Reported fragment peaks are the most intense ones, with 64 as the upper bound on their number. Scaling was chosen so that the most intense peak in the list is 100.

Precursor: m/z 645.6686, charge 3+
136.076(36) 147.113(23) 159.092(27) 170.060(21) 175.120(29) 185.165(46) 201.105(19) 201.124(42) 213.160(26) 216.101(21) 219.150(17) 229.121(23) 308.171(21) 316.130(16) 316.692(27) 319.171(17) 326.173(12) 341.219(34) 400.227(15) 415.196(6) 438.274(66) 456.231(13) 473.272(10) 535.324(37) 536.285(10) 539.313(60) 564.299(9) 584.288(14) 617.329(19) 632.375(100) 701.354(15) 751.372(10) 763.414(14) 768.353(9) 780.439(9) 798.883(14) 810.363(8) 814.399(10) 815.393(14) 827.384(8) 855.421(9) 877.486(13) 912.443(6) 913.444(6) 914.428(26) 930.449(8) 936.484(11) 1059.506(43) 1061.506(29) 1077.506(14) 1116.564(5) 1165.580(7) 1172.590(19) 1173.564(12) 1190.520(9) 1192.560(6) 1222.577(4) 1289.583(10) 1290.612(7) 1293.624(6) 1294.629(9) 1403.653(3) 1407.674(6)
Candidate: KYPLDPDTELMPPPPPK
Assignment confidence: 99%
Modified residues: none | Molecular formula: C90H139N19O26S | Intensity explained: 38% | Bonds covered: 9 of 16 | Observed mass: 1933.984 Da | Order not fixed by the main ion series: K1-D5, P6-T8
What each peak is:
- y1+, 147.11
- y3+, 341.22
- y4+, 438.27
- y5+, 535.32
- y6+, 632.38
- y6++, 316.69
- y7+, 763.41
- b5+, 617.33
- b8+, 930.45
- b9+, 1059.51
- b10+, 1172.59
- b8-H2O+, 912.44
- b8-NH3+, 913.44
- PLD internal, 326.17
- Imm-Y, 136.08
Another precursor seems to contribute: DLIGHIVEFSQDQHGSR, 3+, precursor 646.66. Ions: y1+ 175.12, y3+ 319.17, y4+ 456.23, b5+ 536.29, y5+ 584.29, y10+ 1190.52, y11+ 1289.58

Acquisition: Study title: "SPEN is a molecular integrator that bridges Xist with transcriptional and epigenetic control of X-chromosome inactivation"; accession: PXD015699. The analysed material came from Mus musculus. Recorded for this sample: material: nuclear extract; extract: GFP-trap immunoprecipitate. The enzyme used for digestion was trypsin. The measurements used Q Exactive HF-X as the mass spectrometer and HCD for fragmentation.